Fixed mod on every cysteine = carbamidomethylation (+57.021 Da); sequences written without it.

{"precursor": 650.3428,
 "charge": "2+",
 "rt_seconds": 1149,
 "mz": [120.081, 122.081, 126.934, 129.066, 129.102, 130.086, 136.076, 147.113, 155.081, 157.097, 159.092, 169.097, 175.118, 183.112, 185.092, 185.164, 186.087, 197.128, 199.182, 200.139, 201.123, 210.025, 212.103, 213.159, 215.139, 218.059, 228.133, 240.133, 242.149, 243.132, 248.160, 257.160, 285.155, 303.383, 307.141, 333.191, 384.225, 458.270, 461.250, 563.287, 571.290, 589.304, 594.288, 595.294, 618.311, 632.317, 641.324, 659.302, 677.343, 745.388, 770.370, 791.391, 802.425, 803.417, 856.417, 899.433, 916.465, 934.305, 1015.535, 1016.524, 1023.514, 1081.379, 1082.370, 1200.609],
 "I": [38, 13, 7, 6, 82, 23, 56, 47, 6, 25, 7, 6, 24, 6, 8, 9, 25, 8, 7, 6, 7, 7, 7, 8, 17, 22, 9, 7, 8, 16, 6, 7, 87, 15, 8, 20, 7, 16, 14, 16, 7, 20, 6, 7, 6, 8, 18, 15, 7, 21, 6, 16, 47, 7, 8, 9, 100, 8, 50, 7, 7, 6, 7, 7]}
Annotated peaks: {"y(1)": 147.113, "y(2)": 333.191, "y(3)": 461.250, "y(4)": 589.304, "y(6)": 745.388, "y(7)": 802.425, "y(8)": 916.465, "y(9)": 1015.535, "y(11)": 1200.609, "b(2)": 157.097, "b(3)": 285.155, "b(4)": 384.225, "y(1)-17": 130.086, "y(8)-17": 899.433, "b(7)-18": 594.288, "a(2)": 129.102, "a(3)": 257.160, "GQ internal": 186.087, "QV-28 internal": 200.139, "QV internal": 228.133, "imm. W": 159.092}
Rank 1: VGQVNGGVQQWK (firm, 99%)
Modifications: none | Theoretical neutral mass: 1298.6731 Da | Backbone bonds with an ion: 10 of 11 | Order not fixed by the main ion series: G7-V8

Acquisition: Digestion: trypsin. Method used for fragmentation: HCD.